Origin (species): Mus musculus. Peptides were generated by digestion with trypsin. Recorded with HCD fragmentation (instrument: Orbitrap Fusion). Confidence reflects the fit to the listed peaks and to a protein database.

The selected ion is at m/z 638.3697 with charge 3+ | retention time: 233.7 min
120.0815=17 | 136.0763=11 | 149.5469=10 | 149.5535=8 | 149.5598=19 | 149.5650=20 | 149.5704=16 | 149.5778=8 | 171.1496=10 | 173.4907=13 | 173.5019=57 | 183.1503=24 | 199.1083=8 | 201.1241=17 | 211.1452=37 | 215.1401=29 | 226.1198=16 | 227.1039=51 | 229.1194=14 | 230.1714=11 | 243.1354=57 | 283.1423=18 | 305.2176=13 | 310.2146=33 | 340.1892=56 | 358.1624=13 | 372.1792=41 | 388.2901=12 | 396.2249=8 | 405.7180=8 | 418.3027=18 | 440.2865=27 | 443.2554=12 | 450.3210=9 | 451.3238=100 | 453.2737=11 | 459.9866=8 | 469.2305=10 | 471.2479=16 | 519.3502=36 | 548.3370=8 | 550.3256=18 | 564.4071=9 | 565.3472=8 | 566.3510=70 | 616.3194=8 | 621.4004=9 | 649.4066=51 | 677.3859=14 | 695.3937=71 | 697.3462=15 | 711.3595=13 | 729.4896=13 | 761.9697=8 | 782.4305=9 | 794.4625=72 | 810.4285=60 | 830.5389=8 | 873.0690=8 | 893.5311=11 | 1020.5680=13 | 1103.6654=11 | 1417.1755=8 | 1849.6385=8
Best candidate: IEEVPELPLVVEDK(+304.21)
Conf.: 90%
Competing matches: none found
Calculated monoisotopic mass: 1912.0730 Da | Error: +7.5 ppm | Cleavages seen: 10 of 13 | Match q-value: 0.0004 | Protein: Large ribosomal subunit protein uL4 (Rpl4, Q9D8E6) | Residues: 144-157 | Neutral mass: 1912.087 Da
Fragment ions:
451.3238  y1
566.3510  y2
695.3937  y3
794.4625  y4
893.5311  y5
1103.6654  y7
243.1354  b2
372.1792  b3
471.2479  b4
697.3462  b6
810.4285  b7
1020.5680  b9
548.3370  y2-H2O
677.3859  y3-H2O
215.1401  a2
443.2554  a4
782.4305  a7
183.1503  int(LP-CO)
199.1083  int(PE-CO)
201.1241  int(EV-CO)
211.1452  int(LP)
227.1039  int(PE)
229.1194  int(EV)
310.2146  int(PLV)
340.1892  int(PEL)
358.1624  int(EEV)
453.2737  int(ELPL)
550.3256  int(PELPL)
305.2176  intact tag